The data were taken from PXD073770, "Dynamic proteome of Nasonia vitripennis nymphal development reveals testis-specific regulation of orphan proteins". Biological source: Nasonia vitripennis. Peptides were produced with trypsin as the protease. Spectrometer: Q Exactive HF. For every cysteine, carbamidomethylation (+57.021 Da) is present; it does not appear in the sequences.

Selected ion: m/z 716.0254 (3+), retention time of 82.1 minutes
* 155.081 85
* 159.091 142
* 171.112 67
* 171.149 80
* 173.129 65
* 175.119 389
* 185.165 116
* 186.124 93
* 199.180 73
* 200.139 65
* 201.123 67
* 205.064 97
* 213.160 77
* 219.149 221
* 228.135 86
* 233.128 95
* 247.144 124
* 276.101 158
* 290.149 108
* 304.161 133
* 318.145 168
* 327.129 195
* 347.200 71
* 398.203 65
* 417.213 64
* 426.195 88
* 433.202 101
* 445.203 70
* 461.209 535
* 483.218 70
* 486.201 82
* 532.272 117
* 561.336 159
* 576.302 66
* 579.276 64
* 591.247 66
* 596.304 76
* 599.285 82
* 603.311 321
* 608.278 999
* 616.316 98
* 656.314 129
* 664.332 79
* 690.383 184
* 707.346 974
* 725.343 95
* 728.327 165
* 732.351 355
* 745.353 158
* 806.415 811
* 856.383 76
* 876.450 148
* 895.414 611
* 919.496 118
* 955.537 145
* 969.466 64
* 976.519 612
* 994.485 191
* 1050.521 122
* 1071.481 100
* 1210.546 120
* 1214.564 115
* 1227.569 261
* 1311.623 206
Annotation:
ion	m/z
internal GI	171.112
y1	175.119
internal IV-CO	185.165
internal LN-CO	200.139
b2	205.064
internal IV	213.160
internal VF-CO	219.149
internal LN	228.135
internal VF	247.144
b3	276.101
y2	290.149
internal PDN	327.129
internal PDNV	426.195
y4	461.209
internal PDNVG	483.218
b5-NH3	486.201
y5-NH3	591.247
internal PDNVGI	596.304
b6-NH3	599.285
y5	608.278
b6	616.316
y6	707.346
b7-NH3	728.327
b7	745.353
y7	806.415
y8	919.496
y9	976.519
b10	1071.481
b12-NH3	1210.546
b12	1227.569
Suggested sequence: GM[+15.9949]ALNLEPDNVGIVVFGNDR [firm, 99%]
Chemical formula: C92H148N26O31S
Calculated monoisotopic mass: 2145.0525 Da
From protein: ATP synthase subunit alpha (100118763, A0A7M6UW39)
Protein's organism: Nasonia vitripennis
Observed mass: 2145.054 Da
Stretches of unproven order: G1-M2, L4-L6, P8-N10, G17-N18